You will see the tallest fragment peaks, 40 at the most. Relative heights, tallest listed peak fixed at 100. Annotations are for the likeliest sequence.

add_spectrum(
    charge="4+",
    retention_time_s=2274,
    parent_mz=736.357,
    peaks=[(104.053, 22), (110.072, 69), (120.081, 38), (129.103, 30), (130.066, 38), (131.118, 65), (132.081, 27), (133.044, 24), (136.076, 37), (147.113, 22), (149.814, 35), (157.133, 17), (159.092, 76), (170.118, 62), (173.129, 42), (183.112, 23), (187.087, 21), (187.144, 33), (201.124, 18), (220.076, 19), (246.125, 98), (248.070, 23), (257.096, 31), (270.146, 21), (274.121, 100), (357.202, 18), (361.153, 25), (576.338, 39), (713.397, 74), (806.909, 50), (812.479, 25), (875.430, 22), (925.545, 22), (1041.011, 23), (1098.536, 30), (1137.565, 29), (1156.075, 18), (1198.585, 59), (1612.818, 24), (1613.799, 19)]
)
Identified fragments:
147.113 → y1
576.338 → y4
713.397 → y5
357.202 → y5++
925.545 → y7
1612.818 → y13
806.909 → y13++
875.430 → y14++
1041.011 → y17++
1098.536 → y18++
1198.585 → y20++
274.121 → b2
361.153 → b3
129.103 → y1-H2O
246.125 → a2
173.129 → int(SL-CO)
183.112 → int(SL-H2O)
201.124 → int(SL)
220.076 → int(C(cam)S-CO)
248.070 → int(C(cam)S)
104.053 → imm. M
110.072 → imm. H
133.044 → imm. C(cam)
159.092 → imm. W
Ranked matches: {"IC(cam)SWSLDMLSHPQDSMELVHK(hib)QSK": "tentative"}

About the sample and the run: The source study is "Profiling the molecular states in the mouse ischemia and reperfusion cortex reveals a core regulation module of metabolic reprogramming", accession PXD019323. Material from Mus musculus was analysed. Protein digestion was performed with trypsin. Fragmentation was carried out by HCD, with Q Exactive Plus as the instrument.